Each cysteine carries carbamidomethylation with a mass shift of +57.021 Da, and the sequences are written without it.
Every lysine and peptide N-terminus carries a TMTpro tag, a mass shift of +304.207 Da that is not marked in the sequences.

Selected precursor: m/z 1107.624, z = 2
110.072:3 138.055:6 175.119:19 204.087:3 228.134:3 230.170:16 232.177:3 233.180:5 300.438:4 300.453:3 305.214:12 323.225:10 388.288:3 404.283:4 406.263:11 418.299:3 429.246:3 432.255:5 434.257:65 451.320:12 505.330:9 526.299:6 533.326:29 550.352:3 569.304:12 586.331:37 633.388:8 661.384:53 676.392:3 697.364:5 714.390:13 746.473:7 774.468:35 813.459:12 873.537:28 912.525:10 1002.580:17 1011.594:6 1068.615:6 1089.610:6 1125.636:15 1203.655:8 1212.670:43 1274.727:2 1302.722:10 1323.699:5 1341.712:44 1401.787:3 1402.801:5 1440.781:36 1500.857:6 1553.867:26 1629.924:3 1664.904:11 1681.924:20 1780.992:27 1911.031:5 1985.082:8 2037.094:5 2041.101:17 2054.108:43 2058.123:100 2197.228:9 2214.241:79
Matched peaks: [(175.119, "y1 +R"), (432.255, "y4 +GSL"), (586.331, "y6 +PG"), (714.390, "y7 +Q"), (1212.670, "y13"), (1341.712, "y14 +E"), (1440.781, "y15 +V"), (1553.867, "y16 +L"), (1681.924, "y17 +Q"), (1780.992, "y18 +V"), (434.257, "b1 +E"), (533.326, "b2 +V"), (661.384, "b3 +Q"), (774.468, "b4 +L"), (873.537, "b5 +V"), (1002.580, "b6 +E"), (1500.857, "b12"), (569.304, "y6-NH3"), (697.364, "y7-NH3"), (1323.699, "y14-H2O"), (1664.904, "y17-NH3"), (406.263, "a1"), (505.330, "a2"), (633.388, "a3"), (746.473, "a4"), (2214.241, "parent"), (228.134, "internal VQ"), (305.214, "intact tag")]
Peptide call: EVQLVETGGGLIQPGGSLR
Confidence: 99%
Lower-ranked matches: none
Molecular formula: C90[13C]7H165N25[15N]2O31
Calculated mass: 2213.2340 Da
Share of listed intensity explained: 65%
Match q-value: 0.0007
Neutral mass: 2213.233 Da

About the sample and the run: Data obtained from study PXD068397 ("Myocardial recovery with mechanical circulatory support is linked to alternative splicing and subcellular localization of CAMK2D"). Sample organism: Homo sapiens. Protease for the digest: trypsin. Instrument: Q Exactive HF-X. Note that fragments of known charge are reported as if singly charged.